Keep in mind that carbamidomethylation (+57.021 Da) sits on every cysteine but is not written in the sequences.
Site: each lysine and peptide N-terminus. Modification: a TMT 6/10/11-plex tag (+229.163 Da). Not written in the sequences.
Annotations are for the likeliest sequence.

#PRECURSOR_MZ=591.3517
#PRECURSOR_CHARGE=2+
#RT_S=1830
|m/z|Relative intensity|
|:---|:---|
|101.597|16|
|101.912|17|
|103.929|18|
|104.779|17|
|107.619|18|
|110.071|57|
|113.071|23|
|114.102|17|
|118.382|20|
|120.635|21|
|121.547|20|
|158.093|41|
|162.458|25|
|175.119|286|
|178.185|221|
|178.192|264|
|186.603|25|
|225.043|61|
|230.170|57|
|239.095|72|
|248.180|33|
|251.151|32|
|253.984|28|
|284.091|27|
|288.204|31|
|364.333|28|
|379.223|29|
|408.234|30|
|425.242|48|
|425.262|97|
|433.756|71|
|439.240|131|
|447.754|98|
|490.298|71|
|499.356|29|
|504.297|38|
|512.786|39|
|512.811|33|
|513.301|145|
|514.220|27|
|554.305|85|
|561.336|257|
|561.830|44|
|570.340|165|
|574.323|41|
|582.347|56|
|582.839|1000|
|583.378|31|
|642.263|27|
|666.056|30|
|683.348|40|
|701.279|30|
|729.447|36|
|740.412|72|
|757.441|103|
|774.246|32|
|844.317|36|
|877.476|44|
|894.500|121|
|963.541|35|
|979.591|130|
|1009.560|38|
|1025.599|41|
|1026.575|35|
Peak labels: y1 +R = 175.119, y2 +I = 288.204, y3 +H = 425.262, y4 +E = 554.305, y5 +E = 683.348, b2 +LR = 499.356, b4 +EE = 757.441, b4^2+ = 379.223, b5 +H = 894.500, b5^2+ = 447.754, b6^2+ +I = 504.297, y1-NH3 = 158.093, y3-NH3 = 408.234, b4-NH3 = 740.412, b5-NH3 = 877.476, b5-NH3^2+ = 439.240, a4 = 729.447, prec-H2O^2+ = 582.347, prec-NH3^2+ = 582.839, HI internal = 251.151, immonium H = 110.071, intact tag = 230.170
Matches:
1. LREEHIR, probability 90%
PTMs: only the fixed ones; Molecular formula: C48[13C]4H89N16[15N]O14; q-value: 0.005; Observed mass: 1180.689 Da

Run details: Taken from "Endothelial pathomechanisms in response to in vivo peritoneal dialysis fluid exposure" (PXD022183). The sample was obtained from Homo sapiens. Micro-dissected arteriolar rings lysed in urea/thiourea/CHAPS buffer, FASP tryptic digestion, TMT 10-plex labelling, pooled, high-pH reverse-phase offline fractionation, low-pH nano-LC-MS/MS with data-dependent top-15 HCD on Orbitrap. Proteins were proteolysed with trypsin. Which instrument and fragmentation? Q Exactive and HCD.